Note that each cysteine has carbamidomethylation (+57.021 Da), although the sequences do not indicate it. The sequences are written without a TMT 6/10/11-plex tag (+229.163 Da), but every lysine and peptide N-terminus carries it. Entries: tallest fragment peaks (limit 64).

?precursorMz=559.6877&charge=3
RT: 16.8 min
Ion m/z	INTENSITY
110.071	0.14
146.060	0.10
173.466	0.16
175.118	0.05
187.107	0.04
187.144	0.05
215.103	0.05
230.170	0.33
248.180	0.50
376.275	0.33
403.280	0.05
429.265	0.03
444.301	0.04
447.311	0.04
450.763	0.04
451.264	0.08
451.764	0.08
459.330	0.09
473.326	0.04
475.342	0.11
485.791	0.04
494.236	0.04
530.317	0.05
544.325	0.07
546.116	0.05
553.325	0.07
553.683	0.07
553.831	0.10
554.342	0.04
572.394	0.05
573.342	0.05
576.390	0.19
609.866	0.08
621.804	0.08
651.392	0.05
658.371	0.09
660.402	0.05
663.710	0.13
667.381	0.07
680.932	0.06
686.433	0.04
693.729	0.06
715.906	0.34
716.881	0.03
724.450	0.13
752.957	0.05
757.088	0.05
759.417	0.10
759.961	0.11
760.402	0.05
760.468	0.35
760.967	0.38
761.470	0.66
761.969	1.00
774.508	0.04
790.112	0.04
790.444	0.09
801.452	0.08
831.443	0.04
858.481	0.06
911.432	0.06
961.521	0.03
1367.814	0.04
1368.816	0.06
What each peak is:
| m/z | ion |
|---|---|
| 376.275 | y1 |
| 459.330 | y4(2+) |
| 680.932 | y9(2+) |
| 544.325 | b4 |
| 760.402 | b6 |
| 831.443 | b7 |
| 651.392 | b9(2+) |
| 553.683 | precursor-H2O(3+) |
| 230.170 | whole tag |
Candidate sequences: {"SGGISEALKK": 0.90}
Modified residues: only the fixed ones | Chemical formula: C66[13C]12H136N15[15N]3O21 | Monoisotopic mass: 1676.0441 Da | Error: -1.7 ppm | Intensity explained: 14% | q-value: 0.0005 | Protein match: tRNA-intron lyase (CTHT_0069270, G0SHA1) | Residues: 611-620 | Taxon: Chaetomium thermophilum | Precursor neutral mass: 1676.041 Da | Order not shown by the fragments: G2-I4, S5-E6, L8-K9

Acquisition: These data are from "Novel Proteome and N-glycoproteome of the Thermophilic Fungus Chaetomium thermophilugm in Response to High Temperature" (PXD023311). Taxon: Thermochaetoides thermophila. Conditions of this sample: strain: CGMCC 3.17990; material: mycelium; medium: CCM medium; time: 3 days growth; temperature: 30, 50 and 55 °C mixed in one TMT set; fraction: 16. Enzyme used for proteolysis: trypsin. Mass spectrometer Q Exactive Plus, fragmentation HCD.